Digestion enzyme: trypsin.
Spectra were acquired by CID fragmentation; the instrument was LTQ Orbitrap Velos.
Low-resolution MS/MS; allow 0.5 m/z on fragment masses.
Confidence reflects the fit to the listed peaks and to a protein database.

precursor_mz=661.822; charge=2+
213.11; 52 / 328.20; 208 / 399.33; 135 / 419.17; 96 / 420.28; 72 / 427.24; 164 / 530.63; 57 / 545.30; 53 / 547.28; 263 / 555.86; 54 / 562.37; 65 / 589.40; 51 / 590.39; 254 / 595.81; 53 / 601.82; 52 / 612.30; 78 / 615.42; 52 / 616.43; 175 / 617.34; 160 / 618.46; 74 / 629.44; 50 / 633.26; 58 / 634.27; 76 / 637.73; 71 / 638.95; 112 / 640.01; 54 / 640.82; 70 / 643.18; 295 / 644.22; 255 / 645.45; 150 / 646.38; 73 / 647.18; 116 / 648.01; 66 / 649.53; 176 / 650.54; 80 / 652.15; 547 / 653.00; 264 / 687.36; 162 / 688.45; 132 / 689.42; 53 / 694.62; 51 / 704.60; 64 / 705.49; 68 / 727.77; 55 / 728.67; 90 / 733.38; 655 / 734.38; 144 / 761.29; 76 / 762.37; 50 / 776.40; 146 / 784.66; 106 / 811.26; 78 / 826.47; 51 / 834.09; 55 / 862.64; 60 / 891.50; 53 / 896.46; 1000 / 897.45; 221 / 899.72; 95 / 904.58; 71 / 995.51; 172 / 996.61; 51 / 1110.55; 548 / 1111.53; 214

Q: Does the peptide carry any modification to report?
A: None.

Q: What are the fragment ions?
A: 419.17: y3 +EDR, 547.28: y4 +Q, 733.38: y5 +W, 896.46: y6 +Y, 995.51: y7 +V, 1110.55: y8 +D, 555.86: y8++, 612.30: y9++ +L, 213.11: b2 +VL, 328.20: b3 +D, 427.24: b4 +V, 590.39: b5 +Y, 776.40: b6 +W, 904.58: b7 +Q, 399.33: a4, 562.37: a5, 734.38: y5 isotope, 897.45: y6 isotope, 996.61: y7 isotope, 1111.53: y8 isotope

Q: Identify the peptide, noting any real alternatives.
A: VLDVYWQEDR (prob. 0.99)

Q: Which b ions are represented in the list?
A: b2, b3, b4, b5, b6 and b7.

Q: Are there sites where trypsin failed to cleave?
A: None.